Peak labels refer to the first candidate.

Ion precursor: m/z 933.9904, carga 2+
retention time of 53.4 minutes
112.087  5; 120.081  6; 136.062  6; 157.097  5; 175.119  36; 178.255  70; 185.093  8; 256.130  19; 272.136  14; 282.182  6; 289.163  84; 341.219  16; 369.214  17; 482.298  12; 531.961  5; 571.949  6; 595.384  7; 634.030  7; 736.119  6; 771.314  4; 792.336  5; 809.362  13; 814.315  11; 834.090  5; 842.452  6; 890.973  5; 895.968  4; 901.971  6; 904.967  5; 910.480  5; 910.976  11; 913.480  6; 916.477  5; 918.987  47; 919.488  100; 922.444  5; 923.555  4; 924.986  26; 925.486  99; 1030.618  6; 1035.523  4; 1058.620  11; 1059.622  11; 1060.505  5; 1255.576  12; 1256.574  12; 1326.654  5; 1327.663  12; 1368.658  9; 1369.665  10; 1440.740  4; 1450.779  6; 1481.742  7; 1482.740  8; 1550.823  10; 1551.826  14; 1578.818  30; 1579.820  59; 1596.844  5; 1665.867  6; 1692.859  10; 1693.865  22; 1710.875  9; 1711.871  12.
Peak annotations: no assignments
Possible peptides: no peptide assigned
Measured neutral mass: 1865.966 Da

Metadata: This one is from Homo sapiens. Sample conditions: material: cell lysate affinity pull-down; extract: anti-HA pull-down. The digestion used trypsin. Acquisition details: instrument Orbitrap Fusion Lumos, fragmentation HCD.